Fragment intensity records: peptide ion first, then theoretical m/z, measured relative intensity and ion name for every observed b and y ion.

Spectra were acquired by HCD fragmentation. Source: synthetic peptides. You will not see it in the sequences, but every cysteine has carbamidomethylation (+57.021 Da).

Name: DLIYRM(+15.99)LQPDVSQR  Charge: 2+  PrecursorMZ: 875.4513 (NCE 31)
• (175.119; 17) y_1
• (229.118; 8) b_2
• (489.278; 100) y_4
• (701.358; 25) y_6
• (808.402; 25) b_6
• (817.938; 50) y_13²⁺
• (1049.545; 8) b_8
• (1261.625; 25) b_10

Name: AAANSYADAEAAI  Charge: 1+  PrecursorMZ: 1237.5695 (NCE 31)
• (143.081; 22) b_2
• (214.119; 19) b_3
• (328.162; 52) b_4
• (415.194; 51) b_5
• (578.257; 66) b_6
• (649.294; 43) b_7
• (764.321; 45) b_8
• (964.401; 100) b_10
• (1035.438; 63) b_11

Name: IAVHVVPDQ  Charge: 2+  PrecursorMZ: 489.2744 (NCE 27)
• (147.076; 40) y_1
• (185.128; 4) b_2
• (262.103; 17) y_2
• (310.200; 2) b_6²⁺
• (359.156; 76) y_3
• (416.240; 2) b_8²⁺
• (421.256; 14) b_4
• (458.225; 4) y_4
• (520.324; 56) b_5
• (619.393; 100) b_6
• (716.445; 3) b_7
• (793.420; 4) y_7
• (831.472; 30) b_8
• (864.457; 3) y_8

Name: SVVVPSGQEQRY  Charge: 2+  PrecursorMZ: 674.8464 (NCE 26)
• (187.108; 13) b_2
• (286.176; 48) b_3
• (385.245; 11) b_4
• (482.728; 29) y_8²⁺
• (532.262; 10) y_9²⁺
• (780.363; 2) y_6
• (867.396; 4) y_7
• (964.448; 100) y_8
• (1063.517; 11) y_9
• (1162.585; 6) y_10

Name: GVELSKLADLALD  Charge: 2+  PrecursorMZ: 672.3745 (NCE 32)
• (134.045; 5) y_1
• (157.097; 37) b_2
• (247.129; 100) y_2
• (286.140; 34) b_3
• (318.166; 7) y_3
• (399.224; 10) b_4
• (431.250; 2) y_4
• (457.253; 13) b_9²⁺
• (486.256; 11) b_5
• (513.795; 9) b_10²⁺
• (549.314; 3) b_11²⁺
• (614.351; 6) b_6
• (727.435; 14) b_7
• (798.472; 20) b_8
• (858.493; 4) y_8
• (913.499; 57) b_9
• (945.525; 9) y_9
• (1026.583; 27) b_10
• (1058.609; 5) y_10
• (1097.620; 55) b_11
• (1187.652; 3) y_11

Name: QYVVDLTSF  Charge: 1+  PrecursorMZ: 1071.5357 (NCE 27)
• (166.086; 1) y_1
• (253.118; 7) y_2
• (292.129; 61) b_2
• (354.166; 10) y_3
• (391.198; 100) b_3
• (467.250; 4) y_4
• (490.266; 26) b_4
• (582.277; 3) y_5
• (605.293; 44) b_5
• (681.345; 11) y_6
• (718.377; 37) b_6
• (780.414; 4) y_7
• (819.425; 20) b_7
• (906.457; 8) b_8